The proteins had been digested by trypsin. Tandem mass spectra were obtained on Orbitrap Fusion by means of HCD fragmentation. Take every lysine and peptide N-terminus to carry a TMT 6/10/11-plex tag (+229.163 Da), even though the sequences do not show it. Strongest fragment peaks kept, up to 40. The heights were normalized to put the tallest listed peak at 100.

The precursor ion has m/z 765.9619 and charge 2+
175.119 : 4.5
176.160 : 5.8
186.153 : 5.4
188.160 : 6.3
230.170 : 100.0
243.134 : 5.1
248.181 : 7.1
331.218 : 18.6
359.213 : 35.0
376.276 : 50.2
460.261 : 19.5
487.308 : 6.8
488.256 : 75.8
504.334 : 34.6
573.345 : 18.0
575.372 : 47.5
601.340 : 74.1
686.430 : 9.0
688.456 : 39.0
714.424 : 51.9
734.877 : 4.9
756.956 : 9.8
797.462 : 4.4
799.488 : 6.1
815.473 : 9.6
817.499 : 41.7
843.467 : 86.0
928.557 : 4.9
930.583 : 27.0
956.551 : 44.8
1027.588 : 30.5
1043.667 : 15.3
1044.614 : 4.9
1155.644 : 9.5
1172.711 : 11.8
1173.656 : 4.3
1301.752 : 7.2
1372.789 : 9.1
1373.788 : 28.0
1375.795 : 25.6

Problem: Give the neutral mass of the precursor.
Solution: Take the m/z, subtract 1.00728, multiply what remains by 2, and you get 1529.909 Da.

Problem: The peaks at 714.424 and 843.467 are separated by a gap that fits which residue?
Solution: Subtraction gives 129.043, which matches the residue mass of glutamate (E) (129.043).

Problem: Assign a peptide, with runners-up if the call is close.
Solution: EELIELAQK (very high, 99%)

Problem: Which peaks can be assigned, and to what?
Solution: 230.17 cleaved tag; 843.47 b5; 488.26 b2; 601.34 b3; 714.42 b4; 376.28 y1; 575.37 y3; 956.55 b6; 817.50 y5; 688.46 y4; 359.21 b1; 504.33 y2; 1027.59 b7; 930.58 y6; 460.26 a2; 331.22 a1; 573.35 a3; 1043.67 y7; 1172.71 y8; 756.96 p-H2O^2; 815.47 a5; 1155.64 b8; 686.43 a4; 487.31 y2-NH3; 799.49 y5-H2O; 243.13 int. EL; 928.56 a6

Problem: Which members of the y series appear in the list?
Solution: y1, y2, y3, y4, y5, y6, y7 and y8.